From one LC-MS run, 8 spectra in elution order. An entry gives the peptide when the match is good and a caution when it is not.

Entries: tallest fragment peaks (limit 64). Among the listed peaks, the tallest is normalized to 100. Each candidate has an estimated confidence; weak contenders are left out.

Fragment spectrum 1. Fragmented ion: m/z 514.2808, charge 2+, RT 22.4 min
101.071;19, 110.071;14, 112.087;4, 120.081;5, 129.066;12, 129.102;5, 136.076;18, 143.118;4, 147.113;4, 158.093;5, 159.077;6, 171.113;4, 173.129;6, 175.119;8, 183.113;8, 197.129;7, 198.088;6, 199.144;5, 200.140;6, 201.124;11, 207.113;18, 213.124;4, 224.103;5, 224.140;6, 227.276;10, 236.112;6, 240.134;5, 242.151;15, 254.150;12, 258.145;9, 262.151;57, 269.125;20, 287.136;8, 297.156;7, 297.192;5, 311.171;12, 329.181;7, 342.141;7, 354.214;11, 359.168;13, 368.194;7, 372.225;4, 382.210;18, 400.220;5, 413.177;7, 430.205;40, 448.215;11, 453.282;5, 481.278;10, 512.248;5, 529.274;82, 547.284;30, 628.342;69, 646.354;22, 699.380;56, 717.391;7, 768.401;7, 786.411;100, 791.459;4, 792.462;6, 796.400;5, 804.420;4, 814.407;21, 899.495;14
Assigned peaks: 175.12 is y1+, 262.15 is y2+, 359.17 is y3+, 430.21 is y4+, 529.27 is y5+, 628.34 is y6+, 699.38 is y7+, 786.41 is y8+, 899.50 is y9+, 129.07 is b2+, 242.15 is b3+, 329.18 is b4+, 400.22 is b5+, 158.09 is y1-NH3+, 342.14 is y3-NH3+, 413.18 is y4-NH3+, 512.25 is y5-NH3+, 768.40 is y8-H2O+, 224.14 is b3-H2O+, 311.17 is b4-H2O+, 382.21 is b5-H2O+, 481.28 is b6-H2O+, 101.07 is a2+, 372.23 is a5+, 143.12 is int. AV-CO, 159.08 is int. SA, 171.11 is int. AV, 173.13 is int. LS-CO, 183.11 is int. LS-H2O, 199.14 is int. VV, 201.12 is int. LS, 240.13 is int. SAV-H2O, 258.15 is int. SAV, 112.09 is immonium R-NH3
Assignment: GALSAVVAD[Dehydrated]SR, probability 90%
Monoisotopic mass: 1026.5458 Da; Cleavages seen: 9 of 10; Observed mass: 1026.547 Da

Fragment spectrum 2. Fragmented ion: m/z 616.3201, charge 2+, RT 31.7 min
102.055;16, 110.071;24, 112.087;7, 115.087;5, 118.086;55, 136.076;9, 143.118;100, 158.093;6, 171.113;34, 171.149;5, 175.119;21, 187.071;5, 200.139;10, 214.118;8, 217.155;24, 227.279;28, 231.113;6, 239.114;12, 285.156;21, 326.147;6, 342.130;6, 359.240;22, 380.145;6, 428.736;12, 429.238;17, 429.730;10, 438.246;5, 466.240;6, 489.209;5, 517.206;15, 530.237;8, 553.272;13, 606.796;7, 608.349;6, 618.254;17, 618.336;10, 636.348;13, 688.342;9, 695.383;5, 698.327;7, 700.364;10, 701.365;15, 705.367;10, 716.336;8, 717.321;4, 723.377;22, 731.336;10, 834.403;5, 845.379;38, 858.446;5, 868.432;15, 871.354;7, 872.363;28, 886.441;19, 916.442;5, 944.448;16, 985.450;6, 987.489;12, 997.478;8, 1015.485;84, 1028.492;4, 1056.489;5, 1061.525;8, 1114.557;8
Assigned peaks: 118.09 is y1+, 217.16 is y2+, 834.40 is y7+, 1061.53 is y9+, 171.11 is b2+, 285.16 is b3+, 636.35 is b6+, 723.38 is b7+, 886.44 is b8+, 1015.49 is b9+, 1114.56 is b10+, 618.34 is b6-H2O+, 705.37 is b7-H2O+, 868.43 is b8-H2O+, 997.48 is b9-H2O+, 143.12 is a2+, 608.35 is a6+, 695.38 is a7+, 858.45 is a8+, 987.49 is a9+, 214.12 is int. VN, 239.11 is int. TH, 326.15 is int. THS, 380.15 is int. SYE, 466.24 is int. NITH, 489.21 is int. THSY, 517.21 is int. HSYE, 102.06 is immonium E, 110.07 is immonium H, 136.08 is immonium Y
Assignment: AVNITHSYEVV, probability 99%
Monoisotopic mass: 1230.6245 Da; Cleavages seen: 8 of 10; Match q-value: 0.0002; Observed mass: 1230.626 Da

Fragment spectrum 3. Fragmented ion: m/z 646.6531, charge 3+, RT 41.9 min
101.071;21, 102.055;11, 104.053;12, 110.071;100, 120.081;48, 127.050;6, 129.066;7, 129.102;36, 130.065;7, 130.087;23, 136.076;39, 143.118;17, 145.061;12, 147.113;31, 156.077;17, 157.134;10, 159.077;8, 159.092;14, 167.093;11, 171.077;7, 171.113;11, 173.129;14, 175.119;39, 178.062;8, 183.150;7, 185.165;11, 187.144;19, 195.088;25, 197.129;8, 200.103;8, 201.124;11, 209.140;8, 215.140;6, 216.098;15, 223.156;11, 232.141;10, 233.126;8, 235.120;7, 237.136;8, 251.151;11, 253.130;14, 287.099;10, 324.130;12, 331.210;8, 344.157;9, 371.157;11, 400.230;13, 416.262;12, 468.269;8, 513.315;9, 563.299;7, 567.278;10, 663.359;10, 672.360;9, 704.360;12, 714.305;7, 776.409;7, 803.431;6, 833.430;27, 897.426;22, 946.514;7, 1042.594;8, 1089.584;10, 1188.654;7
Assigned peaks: 175.12 is y1+, 416.26 is y4+, 563.30 is y5+, 897.43 is y8+, 145.06 is b2+, 216.10 is b3+, 344.16 is b4+, 714.31 is b8+, 776.41 is y7-CH4SO+, 833.43 is y8-CH4SO+, 946.51 is y9-CH4SO+, 127.05 is b2-H2O+, 101.07 is immonium Q, 102.06 is immonium E, 104.05 is immonium M, 136.08 is immonium Y
Assignment: SGAQPSGELTIGNYM[Oxidation]GALR, probability 90%
Monoisotopic mass: 1936.9313 Da; Cleavages seen: 8 of 18; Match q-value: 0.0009; Observed mass: 1936.937 Da

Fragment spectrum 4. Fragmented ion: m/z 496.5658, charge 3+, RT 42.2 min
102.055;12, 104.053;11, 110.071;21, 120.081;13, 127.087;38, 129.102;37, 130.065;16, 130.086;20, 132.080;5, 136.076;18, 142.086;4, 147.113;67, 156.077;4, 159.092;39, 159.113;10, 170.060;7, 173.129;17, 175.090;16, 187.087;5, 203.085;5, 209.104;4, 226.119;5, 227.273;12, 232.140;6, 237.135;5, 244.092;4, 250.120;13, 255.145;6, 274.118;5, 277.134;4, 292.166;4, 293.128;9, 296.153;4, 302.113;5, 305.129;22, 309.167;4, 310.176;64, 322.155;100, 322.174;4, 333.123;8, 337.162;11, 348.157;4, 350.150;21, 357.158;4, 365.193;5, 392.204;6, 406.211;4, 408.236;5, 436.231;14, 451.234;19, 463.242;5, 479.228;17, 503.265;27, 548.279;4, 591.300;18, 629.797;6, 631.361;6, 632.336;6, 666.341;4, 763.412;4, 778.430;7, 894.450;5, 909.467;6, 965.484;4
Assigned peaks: 147.11 is y1+, 406.21 is y4+, 503.27 is y5+, 631.36 is y6+, 778.43 is y7+, 909.47 is y8+, 548.28 is y9++, 129.10 is y1-H2O+, 130.09 is y1-NH3+, 250.12 is a2+, 226.12 is int. PGA, 357.16 is int. PGAM, 104.05 is immonium M, 120.08 is immonium F, 136.08 is immonium Y, 159.09 is immonium W
Assignment: NYDWMFKPGAMK, probability 99%
Monoisotopic mass: 1486.6737 Da; Cleavages seen: 7 of 11; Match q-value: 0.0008; Observed mass: 1486.676 Da

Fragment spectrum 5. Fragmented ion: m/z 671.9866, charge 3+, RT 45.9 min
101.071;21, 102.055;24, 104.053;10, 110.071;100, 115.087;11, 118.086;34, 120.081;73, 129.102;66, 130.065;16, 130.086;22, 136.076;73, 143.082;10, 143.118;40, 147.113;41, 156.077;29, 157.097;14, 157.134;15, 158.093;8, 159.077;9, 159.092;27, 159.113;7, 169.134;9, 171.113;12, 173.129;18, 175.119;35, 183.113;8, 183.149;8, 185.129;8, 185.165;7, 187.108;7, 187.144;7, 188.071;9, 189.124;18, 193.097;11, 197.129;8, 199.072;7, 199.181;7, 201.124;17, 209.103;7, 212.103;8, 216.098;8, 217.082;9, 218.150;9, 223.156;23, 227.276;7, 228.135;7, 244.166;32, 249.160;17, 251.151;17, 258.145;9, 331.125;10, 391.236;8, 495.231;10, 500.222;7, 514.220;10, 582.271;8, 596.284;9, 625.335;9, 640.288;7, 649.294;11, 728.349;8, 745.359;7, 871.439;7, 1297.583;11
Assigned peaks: 118.09 is y1+, 189.12 is y2+, 157.10 is b2+, 258.15 is b3+, 1297.58 is b13+, 649.29 is b13++, 171.11 is y2-H2O+, 640.29 is b13-H2O++, 129.10 is a2+, 228.14 is int. GVA, 596.28 is int. PVHFD, 102.06 is immonium E, 110.07 is immonium H, 120.08 is immonium F
Assignment: GVTPVHFDSANDGVAAASEAV, probability 60%; or other, probability 40%
Observed mass: 2012.938 Da

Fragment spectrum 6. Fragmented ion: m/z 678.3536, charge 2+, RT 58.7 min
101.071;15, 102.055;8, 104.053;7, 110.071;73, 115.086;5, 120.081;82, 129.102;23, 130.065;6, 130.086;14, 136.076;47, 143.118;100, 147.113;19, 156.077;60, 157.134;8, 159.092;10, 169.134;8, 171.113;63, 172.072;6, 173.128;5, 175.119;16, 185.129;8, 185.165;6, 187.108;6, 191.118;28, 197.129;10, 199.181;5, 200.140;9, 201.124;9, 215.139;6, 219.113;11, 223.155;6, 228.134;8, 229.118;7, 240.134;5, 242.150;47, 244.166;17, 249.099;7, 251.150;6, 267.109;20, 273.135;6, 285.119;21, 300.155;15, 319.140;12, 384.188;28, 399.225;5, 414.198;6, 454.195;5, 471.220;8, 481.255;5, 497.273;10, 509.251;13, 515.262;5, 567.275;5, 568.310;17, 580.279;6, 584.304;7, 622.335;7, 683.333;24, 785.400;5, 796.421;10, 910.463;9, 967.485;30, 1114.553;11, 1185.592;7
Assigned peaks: 156.08 is y1+, 285.12 is y2+, 384.19 is y3+, 497.27 is y4+, 568.31 is y5+, 683.33 is y6+, 796.42 is y7+, 910.46 is y8+, 967.49 is y9+, 1114.55 is y10+, 1185.59 is y11+, 171.11 is b2+, 242.15 is b3+, 267.11 is y2-H2O+, 143.12 is a2+, 157.13 is int. IA-CO, 172.07 is int. GN, 185.13 is int. IA, 191.12 is int. AF-CO, 200.14 is int. NI-CO, 201.12 is int. ID-CO, 219.11 is int. AF, 228.13 is int. NI, 229.12 is int. ID, 300.16 is int. IDA, 319.14 is int. FGN, 399.23 is int. DAIV, 414.20 is int. NIDA, 102.06 is immonium E, 110.07 is immonium H, 120.08 is immonium F
Assignment: GIAFGNIDAIVEH, probability 99%
Monoisotopic mass: 1354.6881 Da; Cleavages seen: 11 of 12; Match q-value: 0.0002; Observed mass: 1354.693 Da

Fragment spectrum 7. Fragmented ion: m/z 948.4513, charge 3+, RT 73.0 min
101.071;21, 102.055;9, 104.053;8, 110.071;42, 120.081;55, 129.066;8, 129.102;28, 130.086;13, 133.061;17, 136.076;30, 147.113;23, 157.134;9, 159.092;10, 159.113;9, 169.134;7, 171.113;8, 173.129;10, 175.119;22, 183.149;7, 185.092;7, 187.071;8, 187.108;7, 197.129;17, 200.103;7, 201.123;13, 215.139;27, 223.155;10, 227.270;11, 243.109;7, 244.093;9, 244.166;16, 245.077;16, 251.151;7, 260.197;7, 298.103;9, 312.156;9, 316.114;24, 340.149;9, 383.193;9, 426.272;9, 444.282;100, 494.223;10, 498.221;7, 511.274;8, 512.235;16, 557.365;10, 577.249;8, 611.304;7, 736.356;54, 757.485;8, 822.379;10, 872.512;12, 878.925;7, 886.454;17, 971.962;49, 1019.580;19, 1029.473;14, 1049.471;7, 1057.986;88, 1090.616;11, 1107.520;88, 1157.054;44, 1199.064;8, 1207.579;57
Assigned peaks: 175.12 is y1+, 511.27 is y5+, 886.45 is y8+, 736.36 is y13++, 822.38 is y15++, 878.93 is y16++, 971.96 is y17++, 1029.47 is y18++, 1057.99 is y19++, 1107.52 is y20++, 1157.05 is y21++, 1207.58 is y22++, 245.08 is b2+, 316.11 is b3+, 1049.47 is y19-NH3++, 1199.06 is y22-NH3++, 298.10 is b3-H2O+, 512.24 is b5-H2O+, 611.30 is b6-H2O+, 102.06 is a1+, 101.07 is int. AG-CO, 129.07 is int. AG, 171.11 is int. LG, 173.13 is int. TV-CO, 187.07 is int. DA, 197.13 is int. LT-H2O, 200.10 is int. AGA, 201.12 is int. TV, 215.14 is int. LT, 244.09 is int. EN, 110.07 is immonium H, 120.08 is immonium F, 159.09 is immonium W
Assignment: EDALTVVGDWLGDARENDVFEHAGAR selected as M+1, probability 99%
Monoisotopic mass: 2841.3318 Da; Cleavages seen: 14 of 25; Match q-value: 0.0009; Observed mass: 2842.332 Da (M+1 peak)

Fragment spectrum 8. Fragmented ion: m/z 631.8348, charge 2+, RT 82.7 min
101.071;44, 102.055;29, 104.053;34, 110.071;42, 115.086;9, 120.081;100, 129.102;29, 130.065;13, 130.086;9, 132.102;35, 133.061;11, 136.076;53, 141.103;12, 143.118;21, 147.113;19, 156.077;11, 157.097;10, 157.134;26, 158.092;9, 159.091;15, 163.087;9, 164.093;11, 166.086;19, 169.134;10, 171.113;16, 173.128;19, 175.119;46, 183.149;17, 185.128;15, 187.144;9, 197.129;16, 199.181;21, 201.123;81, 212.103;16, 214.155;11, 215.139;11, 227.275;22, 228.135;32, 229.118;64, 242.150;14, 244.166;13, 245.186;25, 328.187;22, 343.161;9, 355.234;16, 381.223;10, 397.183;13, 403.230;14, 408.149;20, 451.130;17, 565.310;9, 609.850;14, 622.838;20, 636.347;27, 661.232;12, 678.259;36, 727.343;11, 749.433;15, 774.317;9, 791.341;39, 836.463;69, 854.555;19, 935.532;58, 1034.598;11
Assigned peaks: 132.10 is y1+, 245.19 is y2+, 451.13 is b4+, 678.26 is b6+, 791.34 is b7+, 355.23 is y3-H2O+, 661.23 is b6-NH3+, 727.34 is b7-CH4SO+, 774.32 is b7-NH3+, 101.07 is immonium Q, 104.05 is immonium M
Assignment: MGM[Oxidation]DLNLVQLI, probability 60%; or M[Oxidation]GMDLNLVQLI, probability 10%; or other, probability 30%
The site of the modification is ambiguous.
Observed mass: 1261.655 Da

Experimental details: Proteins were cut into peptides with trypsin. Fragmentation type: HCD.